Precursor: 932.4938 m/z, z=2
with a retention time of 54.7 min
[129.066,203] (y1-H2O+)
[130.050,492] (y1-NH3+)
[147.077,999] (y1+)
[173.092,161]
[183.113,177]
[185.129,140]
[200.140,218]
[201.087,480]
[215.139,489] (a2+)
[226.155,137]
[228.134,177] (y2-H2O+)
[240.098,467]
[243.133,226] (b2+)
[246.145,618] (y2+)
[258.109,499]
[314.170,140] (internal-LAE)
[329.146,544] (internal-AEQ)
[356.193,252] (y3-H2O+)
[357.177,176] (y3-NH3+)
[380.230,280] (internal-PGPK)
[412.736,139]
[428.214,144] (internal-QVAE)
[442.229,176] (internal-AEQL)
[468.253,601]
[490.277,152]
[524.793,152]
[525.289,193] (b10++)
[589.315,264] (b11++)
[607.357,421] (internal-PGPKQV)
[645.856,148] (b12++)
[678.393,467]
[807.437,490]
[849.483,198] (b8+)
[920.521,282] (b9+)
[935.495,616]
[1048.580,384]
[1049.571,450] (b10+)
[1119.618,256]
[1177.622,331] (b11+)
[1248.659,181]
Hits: {"ELPGPKQVAEQLAEQVQ": "secure, 98%"}
Calculated monoisotopic mass: 1862.9738 Da; Error: -0.4 ppm; Intensity explained: 56%; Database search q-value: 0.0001; Peptide ends: one end was not made by the enzyme

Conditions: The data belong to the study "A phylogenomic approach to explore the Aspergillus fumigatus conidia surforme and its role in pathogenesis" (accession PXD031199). Conditions of this sample: material: conidial surface peptides (trypsin shaving); medium: potato dextrose agar. Cleavage enzyme: trypsin. Recorded on Q Exactive HF.